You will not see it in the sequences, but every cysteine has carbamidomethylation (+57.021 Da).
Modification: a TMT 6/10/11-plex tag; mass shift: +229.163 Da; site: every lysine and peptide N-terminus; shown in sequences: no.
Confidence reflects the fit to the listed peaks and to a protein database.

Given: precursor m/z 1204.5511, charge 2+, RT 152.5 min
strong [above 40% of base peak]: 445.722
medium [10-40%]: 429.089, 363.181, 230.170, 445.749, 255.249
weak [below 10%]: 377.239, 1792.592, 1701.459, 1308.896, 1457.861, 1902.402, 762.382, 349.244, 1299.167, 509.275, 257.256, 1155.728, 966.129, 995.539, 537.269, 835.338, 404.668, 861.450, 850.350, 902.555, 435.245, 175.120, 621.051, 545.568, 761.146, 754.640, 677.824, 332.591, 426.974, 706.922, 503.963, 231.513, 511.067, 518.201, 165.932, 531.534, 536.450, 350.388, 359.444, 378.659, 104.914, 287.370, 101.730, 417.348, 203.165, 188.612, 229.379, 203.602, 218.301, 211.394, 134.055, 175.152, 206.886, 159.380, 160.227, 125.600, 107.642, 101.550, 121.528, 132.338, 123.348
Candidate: FCPAGVYEYVPMETGDGMR [probable, 90%]
Bond coverage: 6 of 18; Measured neutral mass: 2407.088 Da; Residues whose order the peaks leave open: P3-G5, Y7-D16, G17-M18
Assigned peaks:
- y1 +R, 175.120
- y3 +GM, 363.181
- b1 +F, 377.239
- b2 +C, 537.269
- b5 +PAG, 762.382
- b6 +V, 861.450
- y5-NH3, 518.201
- a1, 349.244
- a2, 509.275
- whole tag, 230.170

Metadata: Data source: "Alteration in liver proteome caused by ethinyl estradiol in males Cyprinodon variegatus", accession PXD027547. The sample was prepared from Cyprinodon variegatus. Sample details: run type: fraction series; material: liver; sex: male; TMT mix: 5 ethinyl estradiol 100 ng/L pools and 5 solvent control (DMSO) pools; time: 7 days exposure. Enzyme used for proteolysis: trypsin. Data acquired on LTQ Orbitrap Elite.